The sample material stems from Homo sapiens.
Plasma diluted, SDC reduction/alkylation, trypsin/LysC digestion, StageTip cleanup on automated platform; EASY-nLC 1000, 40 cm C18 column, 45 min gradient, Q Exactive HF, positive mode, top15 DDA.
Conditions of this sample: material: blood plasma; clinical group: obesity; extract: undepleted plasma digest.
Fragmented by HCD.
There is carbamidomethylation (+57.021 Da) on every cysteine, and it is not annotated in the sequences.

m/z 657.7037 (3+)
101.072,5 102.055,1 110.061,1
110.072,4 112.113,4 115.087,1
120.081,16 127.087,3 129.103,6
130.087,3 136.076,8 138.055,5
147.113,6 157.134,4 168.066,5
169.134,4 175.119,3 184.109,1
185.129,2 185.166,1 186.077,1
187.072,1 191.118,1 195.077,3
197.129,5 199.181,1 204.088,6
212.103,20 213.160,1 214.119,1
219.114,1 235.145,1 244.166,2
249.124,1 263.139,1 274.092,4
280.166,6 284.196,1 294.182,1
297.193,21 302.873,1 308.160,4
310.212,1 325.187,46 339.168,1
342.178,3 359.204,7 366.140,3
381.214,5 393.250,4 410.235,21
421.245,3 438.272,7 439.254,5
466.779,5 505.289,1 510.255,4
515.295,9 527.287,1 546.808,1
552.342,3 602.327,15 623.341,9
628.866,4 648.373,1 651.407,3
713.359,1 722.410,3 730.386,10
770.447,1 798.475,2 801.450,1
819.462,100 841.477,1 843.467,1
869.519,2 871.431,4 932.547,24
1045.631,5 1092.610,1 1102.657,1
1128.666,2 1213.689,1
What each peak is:
y1	147.113
y2	294.182
y3	381.214
y4	510.255
y5	623.341
y6	722.410
y7	819.462
y7 2+	410.235
y8	932.547
y8 2+	466.779
y9	1045.631
y10	1102.657
y1-H2O	129.103
y1-NH3	130.087
y7-H2O	801.450
y11-NH3	1213.689
b3-H2O	339.168
int PV-CO	169.134
int VL-CO	185.166
int PV	197.129
int VL	213.160
int GLL	284.196
int LPV	310.212
int PVLE	439.254
immonium Q	101.072
immonium E	102.055
immonium F	120.081
Interpretation: (carb)-ALEDLRQGLLPVLESFK [confident, 99%]
Backbone bonds with an ion: 10 of 16
Source protein: Apolipoprotein A-I (APOA1, P02647)
Observed mass: 1970.089 Da